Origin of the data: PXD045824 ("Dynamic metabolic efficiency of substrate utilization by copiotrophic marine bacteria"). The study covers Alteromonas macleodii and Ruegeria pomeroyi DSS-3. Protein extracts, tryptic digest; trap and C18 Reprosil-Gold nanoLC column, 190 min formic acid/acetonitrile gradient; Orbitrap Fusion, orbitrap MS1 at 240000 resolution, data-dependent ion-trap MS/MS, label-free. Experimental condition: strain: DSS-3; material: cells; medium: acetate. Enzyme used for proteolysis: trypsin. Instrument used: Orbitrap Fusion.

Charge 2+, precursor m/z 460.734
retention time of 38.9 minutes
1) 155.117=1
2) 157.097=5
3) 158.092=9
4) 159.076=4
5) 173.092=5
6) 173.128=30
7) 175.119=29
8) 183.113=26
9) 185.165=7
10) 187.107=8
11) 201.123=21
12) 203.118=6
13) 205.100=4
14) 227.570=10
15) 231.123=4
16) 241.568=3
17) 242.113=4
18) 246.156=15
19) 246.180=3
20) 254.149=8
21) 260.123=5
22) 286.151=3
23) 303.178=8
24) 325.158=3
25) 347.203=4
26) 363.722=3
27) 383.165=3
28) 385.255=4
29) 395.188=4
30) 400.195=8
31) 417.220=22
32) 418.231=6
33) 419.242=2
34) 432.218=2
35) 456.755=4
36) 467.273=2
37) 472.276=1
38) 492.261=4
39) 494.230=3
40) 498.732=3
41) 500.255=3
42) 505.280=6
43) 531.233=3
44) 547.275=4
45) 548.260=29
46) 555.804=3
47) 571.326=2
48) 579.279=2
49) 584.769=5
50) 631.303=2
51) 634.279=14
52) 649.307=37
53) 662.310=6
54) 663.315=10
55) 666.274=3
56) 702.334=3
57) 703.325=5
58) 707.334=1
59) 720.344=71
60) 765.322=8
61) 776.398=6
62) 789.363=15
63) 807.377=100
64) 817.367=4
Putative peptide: ISATMNGAR (confident, 99%)
Modified residues: none
Calculated monoisotopic mass: 919.4546 Da
Bond coverage: 8 of 8
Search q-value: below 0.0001
From protein: ABC transporter, permease protein (SPO1496, Q5LTB8)
Location: 154-162
Organism: Ruegeria pomeroyi
Order taken from the database: none
Identified fragments: 175.119 = y1, 246.156 = y2, 303.178 = y3, 417.220 = y4, 548.260 = y5, 649.307 = y6, 325.158 = y6++, 720.344 = y7, 807.377 = y8, 201.123 = b2, 158.092 = y1-NH3, 286.151 = y3-NH3, 400.195 = y4-NH3, 531.233 = y5-NH3, 631.303 = y6-H2O, 702.334 = y7-H2O, 703.325 = y7-NH3, 789.363 = y8-H2O, 395.188 = y8-H2O++, 183.113 = b2-H2O, 254.149 = b3-H2O, 173.128 = a2, 159.076 = int. SA, 173.092 = int. AT, 242.113 = int. SAT-H2O, 260.123 = int. SAT